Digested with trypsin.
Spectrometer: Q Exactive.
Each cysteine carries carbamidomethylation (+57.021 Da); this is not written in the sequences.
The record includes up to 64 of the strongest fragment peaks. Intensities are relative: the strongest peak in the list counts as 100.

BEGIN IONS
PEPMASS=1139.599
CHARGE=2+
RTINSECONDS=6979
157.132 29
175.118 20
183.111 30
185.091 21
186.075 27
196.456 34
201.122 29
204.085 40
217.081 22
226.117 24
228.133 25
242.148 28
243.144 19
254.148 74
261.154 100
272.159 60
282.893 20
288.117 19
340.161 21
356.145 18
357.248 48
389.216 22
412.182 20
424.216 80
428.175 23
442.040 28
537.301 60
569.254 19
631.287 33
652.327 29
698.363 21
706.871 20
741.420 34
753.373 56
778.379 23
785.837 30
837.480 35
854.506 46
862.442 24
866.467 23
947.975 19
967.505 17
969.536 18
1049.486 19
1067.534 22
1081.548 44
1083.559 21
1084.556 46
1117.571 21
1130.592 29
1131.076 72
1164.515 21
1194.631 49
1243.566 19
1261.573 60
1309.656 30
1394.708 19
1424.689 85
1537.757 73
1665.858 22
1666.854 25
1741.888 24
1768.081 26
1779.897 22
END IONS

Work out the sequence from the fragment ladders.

The precursor sits at m/z 1139.599 with charge 2+, so the neutral mass is 2277.183 Da.

The y series goes from the C-terminus, and its starting value is water plus a proton (19.018):
y2 261.154: +242.136 = perhaps E + L/I, or K + N (order unknown)
y3 424.216: +163.062 = Y
y4 537.301: +113.085 = L/I
y5 652.327: +115.026 = D
y6 753.373: +101.046 = T
y7 866.467: +113.094 = L/I
y8 967.505: +101.038 = T
y9 1081.548: +114.043 = N
y10 1194.631: +113.083 = L/I
y11 1309.656: +115.025 = D
y12 1424.689: +115.033 = D
y13 1537.757: +113.068 = L/I
y14 1665.858: +128.101 = K
y15 1779.897: +114.039 = N
Beyond the last y ion, up to the whole peptide (MH+): 498.29 = a stretch of undetermined residues

b series from the N-terminal end, starting value H+ (1.007):
b2 201.122: +200.115 = perhaps L/I + S, or T + V (order unknown)
b3 272.159: +71.037 = A
b? 741.420: +469.261 = a stretch of undetermined residues
b? 854.506: +113.086 = L/I
b? 969.536: +115.030 = D
b? 1084.556: +115.020 = D
b? 1741.888: +657.332 = a stretch of undetermined residues

Joining the ladders at b 272.159 and y 1779.897: 227.14 = perhaps A + R, or L/I + N, or Q + V (order unknown)

Together the steps give (200.115 Da)A(227.14 Da)NKLDDLNTLTDLY(242.136 Da), with each open stretch written as its mass. Read L as L or I.

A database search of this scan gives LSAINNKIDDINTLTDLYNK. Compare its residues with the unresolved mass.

200.115 = LS (calculated 200.116)
227.14 = IN (calculated 227.127)
242.136 = NK (calculated 242.138)
Calculated mass 2277.185 Da; observed 2277.183 Da.

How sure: 0.99
Fragment ions: {"b2-H2O": 183.111, "b2": 201.122, "int TD": 217.081, "int IN": 228.133, "y2-H2O": 243.144, "b3-H2O": 254.148, "y2": 261.154, "b3": 272.159, "y3": 424.216, "y4": 537.301, "y5": 652.327, "b13-NH3++": 698.363, "b13++": 706.871, "b7": 741.420, "y6": 753.373, "b8-NH3": 837.480, "b8": 854.506, "b16-H2O++": 862.442, "y7": 866.467, "y8": 967.505, "b9": 969.536, "b10-NH3": 1067.534, "y9": 1081.548, "b10": 1084.556, "p-H2O++": 1130.592, "p-NH3++": 1131.076, "y10": 1194.631, "y11": 1309.656, "b13-H2O": 1394.708, "y12": 1424.689, "y13": 1537.757, "y14": 1665.858, "y14 13C": 1666.854, "b16": 1741.888, "y15": 1779.897}